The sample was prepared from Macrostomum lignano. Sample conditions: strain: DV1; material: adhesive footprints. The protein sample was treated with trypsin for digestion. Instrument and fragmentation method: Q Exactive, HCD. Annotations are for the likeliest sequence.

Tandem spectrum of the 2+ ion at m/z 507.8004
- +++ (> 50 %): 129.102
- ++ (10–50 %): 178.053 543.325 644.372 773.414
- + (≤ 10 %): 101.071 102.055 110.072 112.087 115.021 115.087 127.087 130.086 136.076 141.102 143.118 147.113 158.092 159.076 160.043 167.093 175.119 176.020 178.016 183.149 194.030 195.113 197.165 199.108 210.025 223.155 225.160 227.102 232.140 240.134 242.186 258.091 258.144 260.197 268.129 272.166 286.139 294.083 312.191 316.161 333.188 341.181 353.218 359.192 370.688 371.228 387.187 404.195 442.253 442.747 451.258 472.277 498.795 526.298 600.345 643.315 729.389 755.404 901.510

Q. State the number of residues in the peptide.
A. Peptide length = 9 residues.

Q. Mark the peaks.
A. 175.119 = y1 | 232.140 = y2 | 333.188 = y3 | 543.325 = y5 | 272.166 = y5++ | 644.372 = y6 | 773.414 = y7 | 901.510 = y8 | 451.258 = y8++ | 242.186 = b2 | 371.228 = b3 | 472.277 = b4 | 158.092 = y1-NH3 | 316.161 = y3-NH3 | 526.298 = y5-NH3 | 755.404 = y7-H2O | 442.253 = y8-H2O++ | 442.747 = y8-NH3++ | 225.160 = b2-NH3 | 353.218 = b3-H2O | 498.795 = p-H2O++ | 312.191 = int TPI | 341.181 = int KET-H2O | 359.192 = int KET | 102.055 = Imm-E | 112.087 = Imm-R-NH3

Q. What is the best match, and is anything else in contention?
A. LKETPITGR
Assignment confidence: confident, 99%

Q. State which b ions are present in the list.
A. b2, b3 and b4.

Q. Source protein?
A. SCO-spondin (BOX15_Mlig000138g1, A0A267FNX5), residues 41 to 49 (other genes whose proteins hold it: 3).

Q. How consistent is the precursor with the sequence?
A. The deviation from the calculated m/z of 507.8007 is -0.7 ppm.